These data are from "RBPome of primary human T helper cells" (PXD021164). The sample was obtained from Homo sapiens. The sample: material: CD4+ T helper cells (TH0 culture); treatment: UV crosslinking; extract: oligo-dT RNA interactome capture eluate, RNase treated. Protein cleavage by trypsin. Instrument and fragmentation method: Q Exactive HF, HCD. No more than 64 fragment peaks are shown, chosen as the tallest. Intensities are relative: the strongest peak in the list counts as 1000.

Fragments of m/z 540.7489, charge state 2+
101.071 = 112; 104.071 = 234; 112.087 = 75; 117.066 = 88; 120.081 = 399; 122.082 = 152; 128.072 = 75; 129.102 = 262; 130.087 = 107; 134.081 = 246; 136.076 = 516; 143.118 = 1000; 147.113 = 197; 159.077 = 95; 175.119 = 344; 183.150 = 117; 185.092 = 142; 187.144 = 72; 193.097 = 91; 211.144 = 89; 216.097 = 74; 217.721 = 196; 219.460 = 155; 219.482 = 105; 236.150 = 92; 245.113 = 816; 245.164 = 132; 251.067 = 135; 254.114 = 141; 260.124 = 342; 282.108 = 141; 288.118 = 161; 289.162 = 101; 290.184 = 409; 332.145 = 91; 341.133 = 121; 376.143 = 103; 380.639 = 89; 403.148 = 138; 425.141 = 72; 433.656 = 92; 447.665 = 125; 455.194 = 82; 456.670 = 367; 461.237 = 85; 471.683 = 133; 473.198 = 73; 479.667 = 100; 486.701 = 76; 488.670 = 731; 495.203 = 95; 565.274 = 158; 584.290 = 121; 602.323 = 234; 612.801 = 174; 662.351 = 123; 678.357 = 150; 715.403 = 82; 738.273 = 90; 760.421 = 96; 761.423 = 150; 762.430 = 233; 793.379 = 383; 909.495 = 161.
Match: [+57.0215]-TEDLFENR
Posterior probability: 55%
Alternative assignments: TE[+57.0215]DLFENR (30%)
These differ only in where the modification sits.
Species: Homo sapiens
Precursor neutral mass: 1079.483 Da
Labelled peaks under the best match: 175.119 = y1, 289.162 = y2, 565.274 = y4, 678.357 = y5, 793.379 = y6, 159.077 = b1, 288.118 = b2, 403.148 = b3, 260.124 = a2, 112.087 = imm R-17, 120.081 = imm F